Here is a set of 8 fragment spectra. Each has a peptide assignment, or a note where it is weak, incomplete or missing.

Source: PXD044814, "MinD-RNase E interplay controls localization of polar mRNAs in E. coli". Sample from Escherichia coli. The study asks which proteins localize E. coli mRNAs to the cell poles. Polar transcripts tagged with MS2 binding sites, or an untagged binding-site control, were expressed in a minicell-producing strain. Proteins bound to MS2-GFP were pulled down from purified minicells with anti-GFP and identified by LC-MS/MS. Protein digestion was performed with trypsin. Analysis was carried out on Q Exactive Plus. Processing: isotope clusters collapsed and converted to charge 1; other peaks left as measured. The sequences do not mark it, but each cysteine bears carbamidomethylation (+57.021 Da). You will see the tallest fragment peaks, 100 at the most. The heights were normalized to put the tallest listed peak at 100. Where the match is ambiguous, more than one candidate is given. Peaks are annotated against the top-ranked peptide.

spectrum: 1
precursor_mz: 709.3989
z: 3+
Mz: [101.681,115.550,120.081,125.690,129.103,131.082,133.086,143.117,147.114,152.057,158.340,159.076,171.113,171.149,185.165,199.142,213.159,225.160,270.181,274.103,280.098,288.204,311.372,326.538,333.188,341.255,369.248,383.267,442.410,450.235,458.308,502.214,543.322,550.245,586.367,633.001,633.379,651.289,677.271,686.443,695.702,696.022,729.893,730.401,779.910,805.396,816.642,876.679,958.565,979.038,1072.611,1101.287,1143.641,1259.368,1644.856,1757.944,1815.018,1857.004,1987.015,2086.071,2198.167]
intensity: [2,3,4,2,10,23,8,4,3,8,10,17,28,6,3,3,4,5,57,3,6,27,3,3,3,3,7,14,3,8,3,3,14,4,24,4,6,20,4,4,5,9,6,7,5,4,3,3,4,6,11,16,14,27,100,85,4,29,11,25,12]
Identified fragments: {"y2+ +LR": 288.204, "y9+": 958.565, "y10+ +N": 1072.611, "y11+ +A": 1143.641, "y14++ +SEV": 729.893, "y16+ +GE": 1644.856, "y17+ +L": 1757.944, "y18+ +V": 1857.004, "b2+ +VA": 171.113, "b3+ +V": 270.181, "b4+ +V": 369.248, "a2+": 143.117, "a4+": 341.255, "internal GT-CO": 131.082, "internal GT": 159.076, "internal VV-CO": 171.149, "internal VL-CO": 185.165, "internal VV": 199.142, "internal VL": 213.159, "internal GES": 274.103, "internal AVVL": 383.267, "y14++ iso1": 730.401}
Proposed peptides:
* VAVVLGESEVANGTAVVKDLR: 0.90

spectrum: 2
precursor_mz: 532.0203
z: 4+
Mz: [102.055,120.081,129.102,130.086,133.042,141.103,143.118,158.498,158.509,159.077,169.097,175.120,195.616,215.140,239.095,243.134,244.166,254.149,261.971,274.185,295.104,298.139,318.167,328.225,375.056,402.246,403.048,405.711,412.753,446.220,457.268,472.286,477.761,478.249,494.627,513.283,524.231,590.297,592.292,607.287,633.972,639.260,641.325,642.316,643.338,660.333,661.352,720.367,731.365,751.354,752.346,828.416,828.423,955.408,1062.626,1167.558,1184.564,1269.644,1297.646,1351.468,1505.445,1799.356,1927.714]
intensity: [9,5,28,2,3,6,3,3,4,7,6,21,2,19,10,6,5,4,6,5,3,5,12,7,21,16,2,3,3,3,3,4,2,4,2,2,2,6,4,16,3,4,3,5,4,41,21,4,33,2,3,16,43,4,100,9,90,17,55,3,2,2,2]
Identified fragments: {"y1+ +R": 175.120, "y2+ +V": 274.185, "y3+ +Q": 402.246, "y5+ +EE": 660.333, "y6+ +A": 731.365, "y7+ +P": 828.423, "b9++": 477.761, "b11+ +DD": 1184.564, "b12+ +I": 1297.646, "y4-H2O+": 513.283, "y5-H2O+": 642.316, "y7-H2O++": 405.711, "internal PA-CO": 141.103, "internal PA": 169.097, "internal PAE": 298.139, "internal PPVDDD": 639.260, "E immonium": 102.055}
Proposed peptides:
* KTMGKPPVDDDIPAEEQVR: 0.90

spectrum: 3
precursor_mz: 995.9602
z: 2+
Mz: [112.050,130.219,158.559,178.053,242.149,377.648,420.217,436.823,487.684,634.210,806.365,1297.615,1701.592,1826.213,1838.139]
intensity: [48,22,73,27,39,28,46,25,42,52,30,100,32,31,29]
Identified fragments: {"y4+": 420.217, "y11+": 1297.615, "b2+ +LQ": 242.149}
Proposed peptides:
* LQSYSDPNQVEFYTSGR: 0.60
* another sequence or form: 0.40

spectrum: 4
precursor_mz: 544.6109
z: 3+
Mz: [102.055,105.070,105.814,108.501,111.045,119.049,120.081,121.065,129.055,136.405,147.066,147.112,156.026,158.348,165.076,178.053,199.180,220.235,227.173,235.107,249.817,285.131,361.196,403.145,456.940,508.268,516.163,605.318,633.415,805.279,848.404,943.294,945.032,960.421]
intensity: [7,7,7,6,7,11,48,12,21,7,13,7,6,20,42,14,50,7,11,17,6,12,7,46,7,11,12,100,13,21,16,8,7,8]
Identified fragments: {"y2+ +WR": 361.196, "y3+ +F": 508.268, "y4+ +P": 605.318, "y6+ +NE": 848.404, "b2+ +LL": 227.173, "y7-NH3+": 960.421, "a2+": 199.180, "E immonium": 102.055, "F immonium": 120.081}
Proposed peptides:
* LLASAAQENEPFWR: 0.90

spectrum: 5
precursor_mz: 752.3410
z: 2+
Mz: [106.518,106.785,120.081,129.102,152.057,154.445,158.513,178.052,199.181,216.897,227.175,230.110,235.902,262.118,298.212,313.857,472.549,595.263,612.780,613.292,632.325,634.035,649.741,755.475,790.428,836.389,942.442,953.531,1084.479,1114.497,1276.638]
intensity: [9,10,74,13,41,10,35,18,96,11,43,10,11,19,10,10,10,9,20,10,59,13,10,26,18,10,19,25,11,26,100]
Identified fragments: {"y6+": 632.325, "y8+ +YF": 942.442, "y10+ +GD": 1114.497, "b2+ +FN": 262.118, "y1-H2O+": 129.102, "y11-H2O++": 612.780, "F immonium": 120.081}
Proposed peptides:
* FNQGDYFAAVEDK: 0.90

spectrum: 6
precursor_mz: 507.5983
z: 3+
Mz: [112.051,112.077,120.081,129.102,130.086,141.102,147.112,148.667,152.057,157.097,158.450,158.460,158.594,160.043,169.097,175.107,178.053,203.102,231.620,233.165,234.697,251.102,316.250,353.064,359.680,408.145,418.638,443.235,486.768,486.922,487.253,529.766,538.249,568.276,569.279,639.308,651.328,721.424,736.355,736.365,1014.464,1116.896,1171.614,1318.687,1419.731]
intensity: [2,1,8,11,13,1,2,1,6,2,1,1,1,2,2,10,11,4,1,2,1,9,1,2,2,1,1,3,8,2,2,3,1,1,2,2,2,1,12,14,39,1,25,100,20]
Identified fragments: {"y8++": 529.766, "y9+ +I": 1171.614, "y10+ +F": 1318.687, "y11+ +T": 1419.731, "b2+ +TT": 203.102, "y10-NH3++": 651.328, "a2+": 175.107, "F immonium": 120.081}
Proposed peptides:
* TTFIRVQEQENR: 0.65
* another sequence or form: 0.35

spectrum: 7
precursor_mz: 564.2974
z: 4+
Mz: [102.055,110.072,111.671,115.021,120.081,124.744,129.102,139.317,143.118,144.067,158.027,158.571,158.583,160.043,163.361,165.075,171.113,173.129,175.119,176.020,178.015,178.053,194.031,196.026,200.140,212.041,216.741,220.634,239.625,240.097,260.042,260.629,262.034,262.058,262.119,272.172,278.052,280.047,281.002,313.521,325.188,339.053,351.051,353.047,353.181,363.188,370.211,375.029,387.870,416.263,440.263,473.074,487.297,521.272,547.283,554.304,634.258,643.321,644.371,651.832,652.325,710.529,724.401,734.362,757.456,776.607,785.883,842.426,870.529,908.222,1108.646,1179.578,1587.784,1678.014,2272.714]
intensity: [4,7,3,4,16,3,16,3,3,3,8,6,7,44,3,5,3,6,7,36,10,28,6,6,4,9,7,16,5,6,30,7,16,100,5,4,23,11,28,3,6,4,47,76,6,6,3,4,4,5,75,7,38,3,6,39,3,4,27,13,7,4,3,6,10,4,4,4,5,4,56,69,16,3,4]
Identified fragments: {"y1+ +R": 175.119, "y2+ +P": 272.172, "y4+ +PA": 440.263, "y4++": 220.634, "y5+ +N": 554.304, "y7+ +GI": 724.401, "b10++": 521.272, "b12++ +FN": 651.832, "b15+ +LDG": 1587.784, "b7-H2O++": 363.188, "b12-NH3++": 643.321, "b15-NH3++": 785.883, "b16-NH3++": 842.426, "F immonium": 120.081}
Proposed peptides:
* RAADNKSLGQFNLDGINPAPR: 0.90

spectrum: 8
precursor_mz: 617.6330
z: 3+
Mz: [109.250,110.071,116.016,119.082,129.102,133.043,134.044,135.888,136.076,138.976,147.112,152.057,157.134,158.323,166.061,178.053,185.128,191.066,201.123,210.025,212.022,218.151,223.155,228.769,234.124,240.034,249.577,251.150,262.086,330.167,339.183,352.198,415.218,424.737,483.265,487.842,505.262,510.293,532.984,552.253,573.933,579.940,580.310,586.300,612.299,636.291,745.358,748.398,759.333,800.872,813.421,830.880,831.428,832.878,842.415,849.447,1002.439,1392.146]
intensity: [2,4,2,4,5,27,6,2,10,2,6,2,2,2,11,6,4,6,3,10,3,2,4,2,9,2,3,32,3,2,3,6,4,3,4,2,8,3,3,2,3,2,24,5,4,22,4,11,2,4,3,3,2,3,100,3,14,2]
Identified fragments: {"y1+ +K": 147.112, "y13++": 800.872, "y14+++ +H": 579.940, "b2+ +IH": 251.150, "b3+ +T": 352.198, "y1-H2O+": 129.102, "a2+": 223.155, "H immonium": 110.071}
Proposed peptides:
* IHTRDMRM(+15.99)M(+15.99)GGLWSK: 0.25
* IHTRDM(+15.99)RMM(+15.99)GGLWSK: 0.20
* IHTRDM(+15.99)RM(+15.99)MGGLWSK: 0.15
* another sequence or form: 0.40
The fragments leave the site open.